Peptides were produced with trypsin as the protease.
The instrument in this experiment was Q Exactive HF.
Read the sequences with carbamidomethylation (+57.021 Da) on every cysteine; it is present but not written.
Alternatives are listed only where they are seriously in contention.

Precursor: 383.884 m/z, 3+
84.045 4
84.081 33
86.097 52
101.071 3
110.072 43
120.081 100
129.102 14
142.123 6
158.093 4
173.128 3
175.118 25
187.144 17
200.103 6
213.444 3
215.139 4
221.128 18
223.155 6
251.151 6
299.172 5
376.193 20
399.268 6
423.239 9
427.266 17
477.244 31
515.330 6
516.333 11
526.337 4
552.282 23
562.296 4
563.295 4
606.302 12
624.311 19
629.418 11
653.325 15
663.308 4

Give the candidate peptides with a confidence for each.
1) KVGAAVFTSNR [99%]

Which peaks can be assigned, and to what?
175.118 is y1, 376.193 is y3, 477.244 is y4, 624.311 is y5, 427.266 is b5, 526.337 is b6, 158.093 is y1-NH3, 606.302 is y5-H2O, 200.103 is int(GAA), 299.172 is int(VGAA), 84.081 is immonium K-NH3, 120.081 is immonium F

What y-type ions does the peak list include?
y1, y3, y4 and y5.

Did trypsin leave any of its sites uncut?
Yes; the enzyme missed 1, after K1.

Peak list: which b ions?
b5 and b6.